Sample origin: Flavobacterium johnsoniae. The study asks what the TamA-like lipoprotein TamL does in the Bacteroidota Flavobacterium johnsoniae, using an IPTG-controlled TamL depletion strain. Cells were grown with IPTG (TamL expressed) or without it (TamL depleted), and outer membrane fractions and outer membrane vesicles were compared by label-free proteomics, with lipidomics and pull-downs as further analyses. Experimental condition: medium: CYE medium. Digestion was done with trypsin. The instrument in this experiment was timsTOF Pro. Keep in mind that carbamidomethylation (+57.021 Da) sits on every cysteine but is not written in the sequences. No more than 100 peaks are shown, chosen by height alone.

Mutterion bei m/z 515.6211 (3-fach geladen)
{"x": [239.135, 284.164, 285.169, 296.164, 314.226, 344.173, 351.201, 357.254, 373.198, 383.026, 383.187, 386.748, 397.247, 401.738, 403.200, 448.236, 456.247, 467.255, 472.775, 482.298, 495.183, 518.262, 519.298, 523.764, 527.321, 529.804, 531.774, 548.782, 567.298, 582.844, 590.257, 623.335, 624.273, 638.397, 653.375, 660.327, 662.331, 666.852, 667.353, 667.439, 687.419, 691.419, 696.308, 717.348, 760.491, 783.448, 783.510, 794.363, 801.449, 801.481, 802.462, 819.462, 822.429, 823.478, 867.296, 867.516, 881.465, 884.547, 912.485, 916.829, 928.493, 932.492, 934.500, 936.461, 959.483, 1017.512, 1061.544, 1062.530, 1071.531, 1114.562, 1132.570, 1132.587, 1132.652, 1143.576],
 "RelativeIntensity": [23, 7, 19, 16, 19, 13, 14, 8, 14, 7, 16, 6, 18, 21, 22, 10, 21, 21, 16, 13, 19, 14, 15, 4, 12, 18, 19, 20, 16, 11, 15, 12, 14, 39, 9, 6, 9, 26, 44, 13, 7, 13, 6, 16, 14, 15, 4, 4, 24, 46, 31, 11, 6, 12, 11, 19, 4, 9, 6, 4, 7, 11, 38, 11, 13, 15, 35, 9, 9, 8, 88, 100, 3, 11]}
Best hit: VISLAEMYIQIHK - confident, 99%
Calculated mass: 1543.8432 Da; Explained intensity: 18%; Order taken from the database: V1-I2, M7-Y8, I9-K13
Marked peaks:
y10++	623.335
y5	638.397
y11++	666.852
y7	932.492
y8	1061.544
y9-H2O	1114.562
y9	1132.587